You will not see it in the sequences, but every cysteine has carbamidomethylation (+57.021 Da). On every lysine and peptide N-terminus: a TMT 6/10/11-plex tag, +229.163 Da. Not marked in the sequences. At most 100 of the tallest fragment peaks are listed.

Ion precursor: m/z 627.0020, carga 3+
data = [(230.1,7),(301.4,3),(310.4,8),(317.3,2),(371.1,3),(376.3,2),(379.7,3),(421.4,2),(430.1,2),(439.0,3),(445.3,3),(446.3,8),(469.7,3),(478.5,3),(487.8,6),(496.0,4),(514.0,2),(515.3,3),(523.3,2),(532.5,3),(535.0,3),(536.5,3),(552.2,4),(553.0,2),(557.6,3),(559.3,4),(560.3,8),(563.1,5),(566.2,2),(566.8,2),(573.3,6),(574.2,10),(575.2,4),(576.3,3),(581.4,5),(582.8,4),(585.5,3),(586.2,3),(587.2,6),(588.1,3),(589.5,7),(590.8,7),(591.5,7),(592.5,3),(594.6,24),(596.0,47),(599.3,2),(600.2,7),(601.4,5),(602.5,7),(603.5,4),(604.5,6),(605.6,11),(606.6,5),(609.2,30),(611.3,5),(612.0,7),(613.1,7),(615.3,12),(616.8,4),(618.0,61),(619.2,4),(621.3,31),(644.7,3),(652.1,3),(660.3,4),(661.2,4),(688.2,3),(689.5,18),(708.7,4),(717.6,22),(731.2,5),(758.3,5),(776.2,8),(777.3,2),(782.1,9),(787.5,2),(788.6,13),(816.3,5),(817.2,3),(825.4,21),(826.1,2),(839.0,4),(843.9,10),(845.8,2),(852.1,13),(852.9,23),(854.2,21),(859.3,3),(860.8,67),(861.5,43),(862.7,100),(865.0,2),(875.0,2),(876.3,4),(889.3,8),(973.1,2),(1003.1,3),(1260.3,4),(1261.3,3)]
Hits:
- SENESLNQESKR 99%
Modifications: only the fixed ones
Molecular formula: C71[13C]8H133N21[15N]2O29
Calculated monoisotopic mass: 1877.9849 Da
Precursor error: -0.4 ppm
Cleavages seen: 6 of 11
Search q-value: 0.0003
Source protein: Actin-histidine N-methyltransferase (SETD3, Q86TU7)
Taxon: Homo sapiens
Residues the ladder does not order: L6-K11
Peak annotations: b1 (317.3), b2 (446.3), b3 (560.3), y8(2+) (596.0), precursor-18(3+) (621.3), b4 (689.5), y10(2+) (717.6), b5 (776.2), b5+i (777.3), y11(2+) (782.1), b11-18(2+) (843.9), b11(2+) (852.9)

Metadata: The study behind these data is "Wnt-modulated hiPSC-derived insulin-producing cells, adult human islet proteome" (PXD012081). Sample: Homo sapiens. Conditions of this sample: run type: fraction series; material: hiPSC-derived pancreatic endocrine cells and adult pancreatic islets (mixed in TMT pool); extract: basic pH reversed-phase peptide fraction. The protease used was trypsin. Which instrument and fragmentation? Orbitrap Fusion and CID. Low-resolution MS/MS; allow 0.5 m/z on fragment masses.